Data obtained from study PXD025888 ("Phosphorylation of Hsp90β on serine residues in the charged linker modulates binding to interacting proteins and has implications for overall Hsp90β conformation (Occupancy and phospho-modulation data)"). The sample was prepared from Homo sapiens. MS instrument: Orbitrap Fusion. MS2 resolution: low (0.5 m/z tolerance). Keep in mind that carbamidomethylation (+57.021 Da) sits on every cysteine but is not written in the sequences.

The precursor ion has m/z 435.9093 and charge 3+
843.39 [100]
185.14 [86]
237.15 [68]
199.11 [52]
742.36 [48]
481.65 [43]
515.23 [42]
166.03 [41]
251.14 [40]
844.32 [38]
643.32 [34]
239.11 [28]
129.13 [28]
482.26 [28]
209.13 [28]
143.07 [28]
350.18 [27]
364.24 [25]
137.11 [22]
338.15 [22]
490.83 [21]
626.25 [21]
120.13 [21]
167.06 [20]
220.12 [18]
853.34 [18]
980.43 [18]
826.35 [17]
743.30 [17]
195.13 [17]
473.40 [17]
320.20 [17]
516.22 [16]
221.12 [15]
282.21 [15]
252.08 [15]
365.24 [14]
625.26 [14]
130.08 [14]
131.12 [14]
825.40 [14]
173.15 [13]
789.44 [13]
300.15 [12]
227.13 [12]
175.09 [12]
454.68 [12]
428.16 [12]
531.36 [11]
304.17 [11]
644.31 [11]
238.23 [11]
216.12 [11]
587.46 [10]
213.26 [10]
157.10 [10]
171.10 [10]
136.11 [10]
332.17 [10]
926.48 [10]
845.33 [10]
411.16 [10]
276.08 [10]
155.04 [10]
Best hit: IIVHTVQSQDR[+10.0083], 99%
Modifications: a heavy SILAC label on R11 | Chemical formula: C49[13C]6H94N14[15N]4O18 | Theoretical neutral mass: 1304.7076 Da | From protein: Inhibitor of nuclear factor kappa-B kinase subunit alpha (CHUK, O15111) | Residues: 589-599 | Protein's organism: Homo sapiens | Measured neutral mass: 1304.706 Da | Residues the ladder does not order: none
Ion assignments: 843.39: y7, 185.14: y1, 199.11: a2, 742.36: y6, 515.23: y4, 844.32: y7 M+1, 643.32: y5, 209.13: b2-H2O, 490.83: y8 2+, 626.25: y5-NH3, 980.43: y8, 826.35: y7-NH3, 743.30: y6 M+1, 516.22: y4 M+1, 300.15: y2, 227.13: b2, 428.16: y3, 644.31: y5 M+1, 332.17: b6 2+, 411.16: y3-NH3